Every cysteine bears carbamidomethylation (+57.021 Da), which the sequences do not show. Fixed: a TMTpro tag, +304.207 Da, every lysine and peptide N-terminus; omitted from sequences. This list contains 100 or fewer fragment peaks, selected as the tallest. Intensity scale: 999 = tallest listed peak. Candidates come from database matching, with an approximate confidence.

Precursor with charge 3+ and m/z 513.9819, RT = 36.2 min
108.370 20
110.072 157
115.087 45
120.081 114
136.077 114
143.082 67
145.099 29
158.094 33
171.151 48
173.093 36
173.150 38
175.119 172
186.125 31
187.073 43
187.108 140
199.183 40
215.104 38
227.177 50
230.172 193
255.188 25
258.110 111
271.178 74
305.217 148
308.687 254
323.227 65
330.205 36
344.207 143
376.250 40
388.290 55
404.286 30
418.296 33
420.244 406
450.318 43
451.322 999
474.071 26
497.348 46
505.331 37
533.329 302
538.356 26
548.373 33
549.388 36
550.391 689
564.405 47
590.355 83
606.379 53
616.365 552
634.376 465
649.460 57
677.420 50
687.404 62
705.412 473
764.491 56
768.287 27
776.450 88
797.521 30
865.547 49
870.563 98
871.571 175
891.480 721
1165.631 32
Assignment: DLTAADVVK
Conf.: 99%
PTMs: only the fixed ones
Formula: C56[13C]14H120N12[15N]4O21
Calculated monoisotopic mass: 1538.9165 Da
Error: +4.8 ppm
Explained intensity: 69%
Backbone bonds with an ion: 8 of 8
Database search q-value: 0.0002
Species: Mus musculus
Neutral mass: 1538.924 Da
Order taken from the database: none
What each peak is:
m/z 115.087: int(AA-CO)
m/z 143.082: int(AA)
m/z 145.099: int(TA-CO)
m/z 173.093: int(TA)
m/z 187.073: int(AD)
m/z 187.108: int(DV-CO)
m/z 215.104: int(DV)
m/z 258.110: int(AAD)
m/z 305.217: intact tag
m/z 420.244: b1
m/z 451.322: y1
m/z 505.331: a2
m/z 533.329: b2
m/z 550.391: y2
m/z 606.379: a3
m/z 616.365: b3-H2O
m/z 634.376: b3
m/z 649.460: y3
m/z 677.420: a4
m/z 687.404: b4-H2O
m/z 705.412: b4
m/z 764.491: y4
m/z 776.450: b5
m/z 891.480: b6

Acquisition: Taxon: Mus musculus. Sample conditions: material: medial prefrontal cortex. Digestion: trypsin. Run on Orbitrap Fusion Lumos.